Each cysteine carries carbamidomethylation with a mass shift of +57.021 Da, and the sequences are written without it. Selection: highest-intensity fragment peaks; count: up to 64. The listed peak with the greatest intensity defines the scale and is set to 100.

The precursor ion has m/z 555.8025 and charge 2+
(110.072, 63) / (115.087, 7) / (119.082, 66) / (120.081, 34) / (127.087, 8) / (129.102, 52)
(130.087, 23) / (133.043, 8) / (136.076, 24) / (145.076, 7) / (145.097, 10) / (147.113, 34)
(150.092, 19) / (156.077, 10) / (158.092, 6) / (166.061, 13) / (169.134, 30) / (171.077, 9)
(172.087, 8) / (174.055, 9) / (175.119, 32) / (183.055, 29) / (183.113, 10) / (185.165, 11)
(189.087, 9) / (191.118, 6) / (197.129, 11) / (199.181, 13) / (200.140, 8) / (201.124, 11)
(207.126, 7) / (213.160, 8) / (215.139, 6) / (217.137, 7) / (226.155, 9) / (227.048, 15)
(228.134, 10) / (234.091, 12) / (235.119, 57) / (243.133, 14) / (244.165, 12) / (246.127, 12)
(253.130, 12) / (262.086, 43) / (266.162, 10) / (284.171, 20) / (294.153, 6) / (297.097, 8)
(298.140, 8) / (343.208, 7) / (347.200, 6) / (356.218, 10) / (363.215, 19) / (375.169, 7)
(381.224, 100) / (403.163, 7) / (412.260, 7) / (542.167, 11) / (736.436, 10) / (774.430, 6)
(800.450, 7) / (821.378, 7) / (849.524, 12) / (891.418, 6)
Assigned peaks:
147.113 → y1 +K
284.171 → y2 +H
381.224 → y3 +P
736.436 → y6 +ELI
849.524 → y7 +L
262.086 → b2 +TC
375.169 → b3 +L
129.102 → y1-H2O
130.087 → y1-NH3
266.162 → y2-H2O
363.215 → y3-H2O
234.091 → a2
356.218 → int LEL
403.163 → int CLE
110.072 → imm H
133.043 → imm C(cam)
Interpretation: TCLELIPHK
P(correct): 99%
Mods: only the fixed ones | Error: +0.1 ppm | Bonds covered: 5 of 8 | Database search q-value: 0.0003

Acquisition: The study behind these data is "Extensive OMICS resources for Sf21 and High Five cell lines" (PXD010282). The study's record names Spodoptera frugiperda and Trichoplusia ni. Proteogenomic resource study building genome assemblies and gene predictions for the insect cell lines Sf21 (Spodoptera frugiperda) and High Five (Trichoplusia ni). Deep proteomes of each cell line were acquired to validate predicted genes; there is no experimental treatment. Cleaved with trypsin. Multiply charged fragments may be listed at their singly charged m/z, since the data were charge-deconvoluted.